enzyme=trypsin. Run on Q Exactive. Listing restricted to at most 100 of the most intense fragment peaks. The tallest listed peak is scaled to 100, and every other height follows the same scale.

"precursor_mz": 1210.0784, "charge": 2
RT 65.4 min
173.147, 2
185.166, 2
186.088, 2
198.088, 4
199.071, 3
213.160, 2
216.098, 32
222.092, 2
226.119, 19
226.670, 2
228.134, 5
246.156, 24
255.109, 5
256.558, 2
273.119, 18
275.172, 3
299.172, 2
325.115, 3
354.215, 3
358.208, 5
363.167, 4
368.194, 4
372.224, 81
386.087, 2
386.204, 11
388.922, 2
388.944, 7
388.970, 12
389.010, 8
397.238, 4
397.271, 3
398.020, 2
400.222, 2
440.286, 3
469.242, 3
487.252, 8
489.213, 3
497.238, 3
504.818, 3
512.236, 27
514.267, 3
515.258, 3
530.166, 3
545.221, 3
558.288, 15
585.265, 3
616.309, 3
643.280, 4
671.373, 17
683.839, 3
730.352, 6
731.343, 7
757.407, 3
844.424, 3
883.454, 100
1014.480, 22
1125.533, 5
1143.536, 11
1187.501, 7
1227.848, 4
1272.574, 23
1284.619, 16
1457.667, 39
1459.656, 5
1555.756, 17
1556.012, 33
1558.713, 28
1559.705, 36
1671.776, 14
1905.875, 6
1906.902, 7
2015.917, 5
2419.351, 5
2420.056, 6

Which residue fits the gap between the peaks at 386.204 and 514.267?
They sit 128.063 apart, and that matches glutamine (Q) (residue mass 128.059).

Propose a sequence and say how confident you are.
NTGIQSFITGQEEMPDIADPQK (prob. 99%)

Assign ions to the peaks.
int(GQ) at 186.088, b2-H2O+ at 198.088, b2-NH3+ at 199.071, b2+ at 216.098, int(PQ) at 226.119, b3-H2O+ at 255.109, b3+ at 273.119, y2+ at 275.172, int(GIQ) at 299.172, y3-H2O+ at 354.215, a4+ at 358.208, int(QSF) at 363.167, b4-H2O+ at 368.194, y3+ at 372.224, b4+ at 386.204, int(TGIQ) at 400.222, y4-H2O+ at 469.242, y4+ at 487.252, b5-NH3+ at 497.238, int(PDIAD) at 512.236, b5+ at 514.267, y5+ at 558.288, y6+ at 671.373, b7-H2O+ at 730.352, b7-NH3+ at 731.343, b8-NH3+ at 844.424, y8+ at 883.454, y9+ at 1014.480, y10-H2O+ at 1125.533, y10+ at 1143.536, y11+ at 1272.574, y13+ at 1457.667, y14+ at 1558.713, y14+ isotope at 1559.705, y15+ at 1671.776, y17+ at 1905.875, y18-H2O+ at 2015.917

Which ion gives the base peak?
The ion y8+ accounts for m/z 883.454: the last 8 residues (PDIADPQK), charge 1+.

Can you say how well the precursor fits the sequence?
The m/z calculates to 1210.0759, so the error is +2.0 ppm.

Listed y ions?
y2, y3, y4, y5, y6, y8, y9, y10, y11, y13, y14, y15 and y17.

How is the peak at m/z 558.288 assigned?
Peak at m/z 558.288, assigned y5+: the last 5 residues (ADPQK), charge 1+.